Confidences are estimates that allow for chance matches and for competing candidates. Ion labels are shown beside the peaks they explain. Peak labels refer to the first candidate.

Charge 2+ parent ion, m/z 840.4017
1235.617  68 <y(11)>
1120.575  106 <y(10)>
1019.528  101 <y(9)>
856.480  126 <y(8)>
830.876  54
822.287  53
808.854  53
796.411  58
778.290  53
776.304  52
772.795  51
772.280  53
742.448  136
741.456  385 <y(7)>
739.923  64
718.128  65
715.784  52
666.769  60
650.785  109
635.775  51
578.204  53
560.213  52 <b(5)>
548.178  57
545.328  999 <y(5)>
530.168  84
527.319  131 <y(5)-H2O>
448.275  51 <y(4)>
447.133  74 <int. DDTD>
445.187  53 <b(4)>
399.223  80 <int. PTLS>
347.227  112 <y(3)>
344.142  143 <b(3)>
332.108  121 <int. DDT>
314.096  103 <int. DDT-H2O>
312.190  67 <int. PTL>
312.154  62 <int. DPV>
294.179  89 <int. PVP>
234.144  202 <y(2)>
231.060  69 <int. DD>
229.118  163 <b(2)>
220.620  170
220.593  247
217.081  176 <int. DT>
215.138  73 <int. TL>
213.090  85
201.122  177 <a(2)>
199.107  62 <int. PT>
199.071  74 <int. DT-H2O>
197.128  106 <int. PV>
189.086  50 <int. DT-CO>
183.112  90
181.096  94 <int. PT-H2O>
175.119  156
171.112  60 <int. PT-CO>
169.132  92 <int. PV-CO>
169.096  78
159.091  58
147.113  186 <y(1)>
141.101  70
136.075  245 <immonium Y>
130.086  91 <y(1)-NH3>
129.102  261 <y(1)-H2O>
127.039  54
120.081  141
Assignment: IDDTDTYDPVPTLSK
Match confidence: 0.99
Elemental formula: C73H114N16O29; Mass error: -2.9 ppm; Explained intensity: 69%; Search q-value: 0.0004; From protein: Putative cell division cycle ATPase (PF07_0047, P46468); Order not fixed by the main ion series: I1-D2, P9-V10

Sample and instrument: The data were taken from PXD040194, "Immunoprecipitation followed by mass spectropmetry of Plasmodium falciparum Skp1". Biological source: Plasmodium falciparum 3D7. The sample was digested using trypsin. Instrument used: Q Exactive HF. Fragmentation used: HCD.